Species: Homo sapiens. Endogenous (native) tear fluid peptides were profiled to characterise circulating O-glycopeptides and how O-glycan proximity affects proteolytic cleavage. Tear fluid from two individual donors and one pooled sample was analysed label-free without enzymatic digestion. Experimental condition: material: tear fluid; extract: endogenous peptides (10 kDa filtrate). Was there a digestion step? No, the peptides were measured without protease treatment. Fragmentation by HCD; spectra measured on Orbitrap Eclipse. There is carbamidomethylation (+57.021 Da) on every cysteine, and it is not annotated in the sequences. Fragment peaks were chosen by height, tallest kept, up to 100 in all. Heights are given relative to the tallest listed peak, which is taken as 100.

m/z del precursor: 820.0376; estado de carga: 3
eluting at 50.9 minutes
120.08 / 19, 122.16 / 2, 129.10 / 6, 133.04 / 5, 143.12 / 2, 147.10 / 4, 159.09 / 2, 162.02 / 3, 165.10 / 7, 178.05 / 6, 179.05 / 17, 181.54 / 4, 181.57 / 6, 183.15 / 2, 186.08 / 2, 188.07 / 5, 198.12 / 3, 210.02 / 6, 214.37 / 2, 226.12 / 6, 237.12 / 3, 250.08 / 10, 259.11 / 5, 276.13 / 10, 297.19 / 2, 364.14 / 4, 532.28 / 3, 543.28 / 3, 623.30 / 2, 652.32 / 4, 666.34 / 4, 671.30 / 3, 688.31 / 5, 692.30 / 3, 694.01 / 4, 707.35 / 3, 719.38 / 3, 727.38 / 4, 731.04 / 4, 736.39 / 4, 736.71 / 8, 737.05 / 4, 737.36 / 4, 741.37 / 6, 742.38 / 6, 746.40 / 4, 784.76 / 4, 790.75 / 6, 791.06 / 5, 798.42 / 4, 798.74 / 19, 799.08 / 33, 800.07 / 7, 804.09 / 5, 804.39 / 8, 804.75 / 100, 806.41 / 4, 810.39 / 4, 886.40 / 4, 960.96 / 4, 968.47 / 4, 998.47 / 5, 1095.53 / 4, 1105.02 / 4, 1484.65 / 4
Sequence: FQINSRYWCNDGKTPGAVNAC
Certainty: 0.90
Chemical formula: C105H156N32O33S2
Error: -1.8 ppm
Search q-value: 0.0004
Residues whose order the peaks leave open: F1-Q2, I3-R6, Y7-W8, C9-D11, G12-T14, P15-A17
Assignments: y1+ (179.05); y2+ (250.08); y3+ (364.14); y7+ (688.31); b2+ (276.13); b6+ (746.40); b8+ (1095.53); b11+ (1484.65); b17++ (998.47); b19++ (1105.02); b2-NH3+ (259.11); int(PGA) (226.12); imm(F) (120.08); imm(C(cam)) (133.04); imm(W) (159.09)